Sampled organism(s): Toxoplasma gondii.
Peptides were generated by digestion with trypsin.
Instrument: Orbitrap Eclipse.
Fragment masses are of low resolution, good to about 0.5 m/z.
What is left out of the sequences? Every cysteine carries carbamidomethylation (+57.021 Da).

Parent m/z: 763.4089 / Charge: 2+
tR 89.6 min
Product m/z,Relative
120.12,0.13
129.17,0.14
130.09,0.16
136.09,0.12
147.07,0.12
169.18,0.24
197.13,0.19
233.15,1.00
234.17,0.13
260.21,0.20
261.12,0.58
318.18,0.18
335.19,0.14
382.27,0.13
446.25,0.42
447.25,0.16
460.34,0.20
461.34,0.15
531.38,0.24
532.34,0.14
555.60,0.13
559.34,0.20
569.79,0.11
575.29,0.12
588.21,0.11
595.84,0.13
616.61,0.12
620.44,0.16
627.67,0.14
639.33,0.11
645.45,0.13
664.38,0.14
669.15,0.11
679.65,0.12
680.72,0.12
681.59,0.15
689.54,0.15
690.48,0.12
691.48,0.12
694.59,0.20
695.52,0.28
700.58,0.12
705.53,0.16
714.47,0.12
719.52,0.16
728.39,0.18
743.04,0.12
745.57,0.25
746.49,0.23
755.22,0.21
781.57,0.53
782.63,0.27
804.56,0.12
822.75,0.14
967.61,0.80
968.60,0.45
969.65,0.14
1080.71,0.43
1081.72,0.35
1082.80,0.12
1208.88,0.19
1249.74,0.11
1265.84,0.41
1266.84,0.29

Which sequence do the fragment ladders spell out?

A precursor at m/z 763.4089 with charge 2+ means a neutral mass of 1524.803 Da.

y series (read from the C-terminus; start 19.018, water plus a proton):
y1 147.07: +128.05 = K/Q
y2 260.21: +113.14 = L/I
y4 460.34: +200.13 = maybe A + E, or L/I + S, or T + V; order not shown
y5 531.38: +71.04 = A
y6 694.59: +163.21 = Y
y7 781.57: +86.98 = S
y8 967.61: +186.04 = W
y9 1080.71: +113.10 = L/I
y10 1208.88: +128.17 = K/Q
y11 1265.84: +56.96 = G
Last y ion to MH+: 259.97 = maybe E + M, or F + L/I, or L/I + M(+15.99), or P + Y; order not shown

b series | from N-terminus | start H+ (1.007):
b2 261.12: +260.11 = maybe E + M, or F + L/I, or L/I + M(+15.99), or P + Y; order not shown
b3 318.18: +57.06 = G
b4 446.25: +128.07 = K/Q
b5 559.34: +113.09 = L/I
b6 745.57: +186.23 = W

Partial sequence: [260.11 Da]G(K/Q)LWSYA[200.13 Da]L(K/Q). L stands for leucine or isoleucine, which have the same mass.

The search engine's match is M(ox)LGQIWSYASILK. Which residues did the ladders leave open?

M(ox)L accounts for the 260.11 gap (calc. 260.119).
SI accounts for the 200.13 gap (calc. 200.116).
The whole peptide comes to 1524.801 Da, against 1524.803 measured.

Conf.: 0.99
Annotation: [(120.12, "a1"), (129.17, "y1-18"), (136.09, "Y immonium"), (147.07, "y1"), (233.15, "a2"), (260.21, "y2"), (261.12, "b2"), (318.18, "b3"), (446.25, "b4"), (447.25, "b4 isotope"), (460.34, "y4"), (531.38, "y5"), (559.34, "b5"), (694.59, "y6"), (728.39, "b6-17"), (745.57, "b6"), (781.57, "y7"), (782.63, "y7 isotope"), (967.61, "y8"), (968.60, "y8 isotope"), (1080.71, "y9"), (1081.72, "y9 isotope"), (1208.88, "y10"), (1249.74, "b11-17"), (1265.84, "y11"), (1266.84, "y11 isotope")]